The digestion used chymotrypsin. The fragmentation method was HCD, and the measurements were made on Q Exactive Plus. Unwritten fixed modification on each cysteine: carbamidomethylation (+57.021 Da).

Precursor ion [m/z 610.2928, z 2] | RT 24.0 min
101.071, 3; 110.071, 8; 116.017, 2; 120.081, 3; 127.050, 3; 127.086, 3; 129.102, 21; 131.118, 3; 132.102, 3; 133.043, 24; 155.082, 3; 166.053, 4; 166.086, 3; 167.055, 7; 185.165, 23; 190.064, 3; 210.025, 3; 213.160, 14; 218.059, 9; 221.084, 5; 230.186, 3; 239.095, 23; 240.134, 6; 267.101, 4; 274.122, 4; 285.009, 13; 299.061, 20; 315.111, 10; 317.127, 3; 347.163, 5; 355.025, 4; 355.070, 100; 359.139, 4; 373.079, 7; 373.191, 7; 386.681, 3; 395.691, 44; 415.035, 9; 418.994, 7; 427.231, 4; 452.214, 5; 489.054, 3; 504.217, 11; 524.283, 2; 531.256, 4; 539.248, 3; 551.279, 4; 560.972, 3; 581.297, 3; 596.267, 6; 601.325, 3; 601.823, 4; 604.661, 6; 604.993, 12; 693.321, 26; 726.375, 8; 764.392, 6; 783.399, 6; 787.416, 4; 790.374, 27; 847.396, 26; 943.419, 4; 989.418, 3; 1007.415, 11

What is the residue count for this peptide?
It contains 12 residues.

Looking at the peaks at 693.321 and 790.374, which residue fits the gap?
The distance between the peaks is 97.053, which fits the residue mass of proline (P), 97.053.

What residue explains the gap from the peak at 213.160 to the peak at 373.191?
The residue mass of cysteine (C) with carbamidomethylation is 160.031, which matches the gap of 160.031.

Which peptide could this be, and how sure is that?
VLCGPPGSGKTM[Oxidation]
Chance of being right: 0.99
Other candidates: none close

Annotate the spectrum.
y1 166.053, y2 267.101, y4 452.214, y5 539.248, y6 596.267, y7 693.321, y7++ 347.163, y8 790.374, y8++ 395.691, y9 847.396, y10++ 504.217, b2 213.160, b3 373.191, y8-CH4SO 726.375, y8-H2O++ 386.681, y9-CH4SO 783.399, y10-H2O 989.418, a2 185.165, int CGP 315.111, int PGSGK 427.231, int PPGSGK 524.283, imm. C(cam) 133.043

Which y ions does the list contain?
y1, y2, y4, y5, y6, y7, y8, y9 and y10.

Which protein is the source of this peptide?
Cytoplasmic dynein 1 heavy chain 1 (DYNC1H1, Q14204), residues 2592 to 2603.

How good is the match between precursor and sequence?
theoretical_mz=610.2941; error=-2.2 ppm.

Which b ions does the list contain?
b2 and b3.